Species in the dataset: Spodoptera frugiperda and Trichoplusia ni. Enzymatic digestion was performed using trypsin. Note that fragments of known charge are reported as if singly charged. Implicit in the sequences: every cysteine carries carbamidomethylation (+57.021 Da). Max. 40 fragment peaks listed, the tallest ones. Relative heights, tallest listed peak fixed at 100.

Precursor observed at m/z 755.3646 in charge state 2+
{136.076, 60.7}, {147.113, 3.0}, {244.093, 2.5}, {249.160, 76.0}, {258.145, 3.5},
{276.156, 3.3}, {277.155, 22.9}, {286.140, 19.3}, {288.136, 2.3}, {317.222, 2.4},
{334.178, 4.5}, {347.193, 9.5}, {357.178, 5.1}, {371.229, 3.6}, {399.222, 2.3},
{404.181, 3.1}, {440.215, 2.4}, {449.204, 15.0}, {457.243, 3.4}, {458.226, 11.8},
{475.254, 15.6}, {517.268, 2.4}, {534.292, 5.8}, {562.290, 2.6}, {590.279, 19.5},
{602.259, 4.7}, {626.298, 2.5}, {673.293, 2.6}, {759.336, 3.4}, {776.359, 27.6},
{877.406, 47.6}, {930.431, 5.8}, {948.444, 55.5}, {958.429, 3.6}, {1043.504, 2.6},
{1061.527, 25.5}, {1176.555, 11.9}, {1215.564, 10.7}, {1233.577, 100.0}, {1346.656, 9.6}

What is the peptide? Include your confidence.
YLGDLATWDQAEK
Est. probability: 0.99

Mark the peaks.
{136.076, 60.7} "immonium Y", {147.113, 3.0} "y1", {244.093, 2.5} "internal DQ", {249.160, 76.0} "a2", {258.145, 3.5} "y2-H2O",
{276.156, 3.3} "y2", {277.155, 22.9} "b2", {286.140, 19.3} "internal LGD", {288.136, 2.3} "internal TW", {317.222, 2.4} "?",
{334.178, 4.5} "b3", {347.193, 9.5} "y3", {357.178, 5.1} "internal GDLA", {371.229, 3.6} "?", {399.222, 2.3} "internal LGDL",
{404.181, 3.1} "?", {440.215, 2.4} "?", {449.204, 15.0} "b4", {457.243, 3.4} "y4-H2O", {458.226, 11.8} "y4-NH3",
{475.254, 15.6} "y4", {517.268, 2.4} "?", {534.292, 5.8} "a5", {562.290, 2.6} "b5", {590.279, 19.5} "y5",
{602.259, 4.7} "?", {626.298, 2.5} "?", {673.293, 2.6} "?", {759.336, 3.4} "y6-NH3", {776.359, 27.6} "y6",
{877.406, 47.6} "y7", {930.431, 5.8} "y8-H2O", {948.444, 55.5} "y8", {958.429, 3.6} "?", {1043.504, 2.6} "?",
{1061.527, 25.5} "y9", {1176.555, 11.9} "y10", {1215.564, 10.7} "y11-H2O", {1233.577, 100.0} "y11", {1346.656, 9.6} "y12"

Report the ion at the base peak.
m/z 1233.577, ion y11, the last 11 residues (GDLATWDQAEK), charge 1+.